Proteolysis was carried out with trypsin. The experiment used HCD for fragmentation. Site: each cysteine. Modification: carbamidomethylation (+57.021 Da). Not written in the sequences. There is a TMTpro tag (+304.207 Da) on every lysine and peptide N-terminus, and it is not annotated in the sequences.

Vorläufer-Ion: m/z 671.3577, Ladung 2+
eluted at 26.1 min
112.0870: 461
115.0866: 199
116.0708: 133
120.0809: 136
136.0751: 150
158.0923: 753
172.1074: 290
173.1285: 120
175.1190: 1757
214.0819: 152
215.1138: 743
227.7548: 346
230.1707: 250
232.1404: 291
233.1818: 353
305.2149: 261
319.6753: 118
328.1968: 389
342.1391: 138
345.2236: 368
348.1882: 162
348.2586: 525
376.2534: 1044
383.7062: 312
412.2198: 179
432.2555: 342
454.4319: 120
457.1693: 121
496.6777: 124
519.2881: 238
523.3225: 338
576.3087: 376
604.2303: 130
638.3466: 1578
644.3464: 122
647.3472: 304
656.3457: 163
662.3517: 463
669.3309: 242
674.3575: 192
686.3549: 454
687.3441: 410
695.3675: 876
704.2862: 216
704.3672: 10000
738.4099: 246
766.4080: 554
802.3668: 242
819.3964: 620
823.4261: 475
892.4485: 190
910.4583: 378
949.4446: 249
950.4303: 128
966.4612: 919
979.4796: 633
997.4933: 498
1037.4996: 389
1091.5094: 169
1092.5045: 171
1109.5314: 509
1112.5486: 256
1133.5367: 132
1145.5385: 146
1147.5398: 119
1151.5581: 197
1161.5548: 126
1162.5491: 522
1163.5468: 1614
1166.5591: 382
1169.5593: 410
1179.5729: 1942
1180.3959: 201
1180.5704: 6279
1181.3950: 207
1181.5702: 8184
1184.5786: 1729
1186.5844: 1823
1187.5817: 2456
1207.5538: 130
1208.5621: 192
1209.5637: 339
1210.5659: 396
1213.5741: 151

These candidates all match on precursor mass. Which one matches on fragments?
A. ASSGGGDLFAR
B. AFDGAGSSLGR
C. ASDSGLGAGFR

Candidate B: AFDGAGSSLGR. How many b and y ions does each candidate match? 3 for A, 18 for B and 3 for C.

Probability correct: 99%
Marked peaks: 175.1190 -> y1, 232.1404 -> y2, 345.2236 -> y3, 432.2555 -> y4, 519.2881 -> y5, 576.3087 -> y6, 647.3472 -> y7, 704.3672 -> y8, 819.3964 -> y9, 966.4612 -> y10, 376.2534 -> b1, 523.3225 -> b2, 638.3466 -> b3, 695.3675 -> b4, 766.4080 -> b5, 823.4261 -> b6, 910.4583 -> b7, 997.4933 -> b8, 158.0923 -> y1-NH3, 215.1138 -> y2-NH3, 328.1968 -> y3-NH3, 686.3549 -> y8-H2O, 687.3441 -> y8-NH3, 802.3668 -> y9-NH3, 949.4446 -> y10-NH3, 892.4485 -> b7-H2O, 979.4796 -> b8-H2O, 348.2586 -> a1, 738.4099 -> a5, 662.3517 -> p-H2O(2+), 112.0870 -> R-NH3 immonium, 120.0809 -> F immonium, 305.2149 -> whole tag